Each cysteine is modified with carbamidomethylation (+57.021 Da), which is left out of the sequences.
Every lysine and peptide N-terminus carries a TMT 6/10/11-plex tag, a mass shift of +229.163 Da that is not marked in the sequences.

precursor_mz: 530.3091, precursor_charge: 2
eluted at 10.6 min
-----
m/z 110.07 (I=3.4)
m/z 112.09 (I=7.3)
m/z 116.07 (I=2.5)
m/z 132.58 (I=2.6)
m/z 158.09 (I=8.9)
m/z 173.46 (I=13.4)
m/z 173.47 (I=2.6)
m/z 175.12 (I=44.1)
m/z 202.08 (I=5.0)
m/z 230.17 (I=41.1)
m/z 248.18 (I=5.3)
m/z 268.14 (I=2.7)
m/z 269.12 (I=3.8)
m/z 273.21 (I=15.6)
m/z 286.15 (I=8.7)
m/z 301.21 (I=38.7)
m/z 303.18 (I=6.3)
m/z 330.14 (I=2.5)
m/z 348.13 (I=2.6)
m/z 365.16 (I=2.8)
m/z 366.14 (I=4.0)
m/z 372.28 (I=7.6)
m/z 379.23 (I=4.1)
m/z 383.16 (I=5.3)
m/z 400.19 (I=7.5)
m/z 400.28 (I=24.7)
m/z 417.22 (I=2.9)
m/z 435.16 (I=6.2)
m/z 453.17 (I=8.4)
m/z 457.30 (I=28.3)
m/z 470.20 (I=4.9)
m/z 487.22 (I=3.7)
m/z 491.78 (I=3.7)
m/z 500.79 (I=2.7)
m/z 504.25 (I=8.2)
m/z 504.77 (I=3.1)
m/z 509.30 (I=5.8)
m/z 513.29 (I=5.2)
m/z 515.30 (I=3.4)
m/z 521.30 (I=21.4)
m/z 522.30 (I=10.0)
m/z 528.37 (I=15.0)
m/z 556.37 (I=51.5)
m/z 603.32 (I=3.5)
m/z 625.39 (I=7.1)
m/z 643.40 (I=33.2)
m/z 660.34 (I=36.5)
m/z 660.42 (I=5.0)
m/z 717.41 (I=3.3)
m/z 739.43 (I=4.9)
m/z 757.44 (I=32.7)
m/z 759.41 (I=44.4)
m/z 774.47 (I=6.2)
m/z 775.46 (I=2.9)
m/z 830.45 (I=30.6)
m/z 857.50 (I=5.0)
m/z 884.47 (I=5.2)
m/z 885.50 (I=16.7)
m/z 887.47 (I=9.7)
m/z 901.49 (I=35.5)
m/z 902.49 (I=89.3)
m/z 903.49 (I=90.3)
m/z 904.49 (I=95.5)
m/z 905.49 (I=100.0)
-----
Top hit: AVGVSNQR
Probability: 99%
Lower-ranked matches: n/a
Mods: only the fixed ones; Share of listed intensity explained: 48%; Bond coverage: 7 of 7; Neutral mass: 1058.604 Da; Residues whose order the peaks leave open: none
Labelled peaks: 112.09 (immonium R-NH3); 158.09 (y1-NH3); 175.12 (y1); 202.08 (internal SN); 230.17 (intact tag); 273.21 (a1); 286.15 (y2-NH3); 301.21 (b1); 303.18 (y2); 330.14 (internal SNQ); 372.28 (a2); 400.19 (y3-NH3); 400.28 (b2); 417.22 (y3); 457.30 (b3); 487.22 (y4-NH3); 504.25 (y4); 521.30 (prec-H2O(2+)); 528.37 (a4); 556.37 (b4); 603.32 (y5); 625.39 (b5-H2O); 643.40 (b5); 660.34 (y6); 739.43 (b6-H2O); 757.44 (b6); 759.41 (y7); 857.50 (a7); 885.50 (b7)

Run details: organism=Homo sapiens. The sample: material: sperm from semen; clinical group: normal. Proteins were subjected to digestion with trypsin. Fragmentation by HCD; spectra measured on Orbitrap Fusion.